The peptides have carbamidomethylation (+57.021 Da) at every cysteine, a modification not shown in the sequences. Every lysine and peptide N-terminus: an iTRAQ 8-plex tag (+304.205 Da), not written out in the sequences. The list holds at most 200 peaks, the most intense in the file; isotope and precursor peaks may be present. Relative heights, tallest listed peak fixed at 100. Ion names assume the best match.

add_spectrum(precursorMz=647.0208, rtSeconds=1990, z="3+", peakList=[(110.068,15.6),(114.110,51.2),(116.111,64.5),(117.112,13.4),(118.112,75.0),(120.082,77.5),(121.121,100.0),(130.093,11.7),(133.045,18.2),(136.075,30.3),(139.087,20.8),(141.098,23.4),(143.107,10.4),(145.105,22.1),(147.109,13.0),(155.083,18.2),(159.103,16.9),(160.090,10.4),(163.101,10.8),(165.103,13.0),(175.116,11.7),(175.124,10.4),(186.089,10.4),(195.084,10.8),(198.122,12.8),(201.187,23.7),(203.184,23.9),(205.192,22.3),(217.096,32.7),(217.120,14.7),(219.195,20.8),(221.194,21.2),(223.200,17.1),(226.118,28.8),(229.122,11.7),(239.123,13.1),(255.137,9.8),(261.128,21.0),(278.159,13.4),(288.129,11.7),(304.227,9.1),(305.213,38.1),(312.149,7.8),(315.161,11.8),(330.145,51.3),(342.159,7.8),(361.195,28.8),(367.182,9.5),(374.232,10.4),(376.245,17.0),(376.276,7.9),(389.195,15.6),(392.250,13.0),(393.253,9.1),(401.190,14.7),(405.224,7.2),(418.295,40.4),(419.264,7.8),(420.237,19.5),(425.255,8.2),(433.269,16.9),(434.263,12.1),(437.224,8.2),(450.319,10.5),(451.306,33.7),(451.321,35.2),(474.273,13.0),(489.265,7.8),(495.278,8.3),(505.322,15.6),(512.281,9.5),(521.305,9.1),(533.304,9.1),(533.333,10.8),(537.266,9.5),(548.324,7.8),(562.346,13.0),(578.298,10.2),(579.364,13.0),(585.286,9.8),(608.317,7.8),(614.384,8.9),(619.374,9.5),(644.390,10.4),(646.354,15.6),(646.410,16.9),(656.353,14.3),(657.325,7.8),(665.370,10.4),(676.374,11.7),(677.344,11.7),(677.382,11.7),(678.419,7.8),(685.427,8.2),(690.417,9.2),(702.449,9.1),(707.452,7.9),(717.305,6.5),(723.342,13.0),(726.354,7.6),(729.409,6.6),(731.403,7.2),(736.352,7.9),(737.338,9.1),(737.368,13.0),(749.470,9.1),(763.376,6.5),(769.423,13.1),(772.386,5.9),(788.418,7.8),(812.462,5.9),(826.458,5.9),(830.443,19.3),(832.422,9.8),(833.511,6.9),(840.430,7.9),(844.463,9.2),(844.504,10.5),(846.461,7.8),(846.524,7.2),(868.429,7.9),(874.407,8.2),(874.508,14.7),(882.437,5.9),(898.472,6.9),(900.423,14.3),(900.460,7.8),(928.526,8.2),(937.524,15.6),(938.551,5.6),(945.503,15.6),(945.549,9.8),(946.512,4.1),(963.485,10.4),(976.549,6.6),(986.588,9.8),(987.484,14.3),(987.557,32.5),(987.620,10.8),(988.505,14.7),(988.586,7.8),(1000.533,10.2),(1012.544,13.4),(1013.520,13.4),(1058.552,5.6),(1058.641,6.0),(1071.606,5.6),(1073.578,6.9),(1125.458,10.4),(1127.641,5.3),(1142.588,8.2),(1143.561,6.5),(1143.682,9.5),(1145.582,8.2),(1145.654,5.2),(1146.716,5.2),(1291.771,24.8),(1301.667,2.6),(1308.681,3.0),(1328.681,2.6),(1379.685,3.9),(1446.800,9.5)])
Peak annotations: 451.321 = y1 +K | 614.384 = y2 +Y | 685.427 = y3 +A | 420.237 = b1 +D | 608.317 = b3 +TS | 737.368 = b4 +E | 900.423 = b5 +Y | 1013.520 = b6 +I | 1308.681 = b9-NH3 | 392.250 = a1 | 136.075 = imm(Y) | 305.213 = tag ion | 114.110 = reporter ion | 116.111 = reporter ion | 117.112 = reporter ion | 118.112 = reporter ion | 121.121 = reporter ion
Peptide: DTSEYIIQAYK
Estimated probability: 90%
Next best: none
PTMs: only the fixed ones
Theoretical neutral mass: 1938.0560 Da
Precursor error: -7.9 ppm
Share of listed intensity explained: 22%
Bonds covered: 8 of 10
Source protein: N-alpha-acetyltransferase 25, NatB auxiliary subunit (NAA25, A0ABI8ADL7)
Position in protein: 576-586
Taxon: Felis catus
Precursor neutral mass: 1938.041 Da
Order taken from the database: T2-S3, I7-Q8

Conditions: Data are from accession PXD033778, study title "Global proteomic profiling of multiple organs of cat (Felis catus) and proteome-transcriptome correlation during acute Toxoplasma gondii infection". The sample material stems from Felis catus. Sample details: time: 7 days post-infection. Protein digestion was performed with trypsin. MS used: TripleTOF 5600.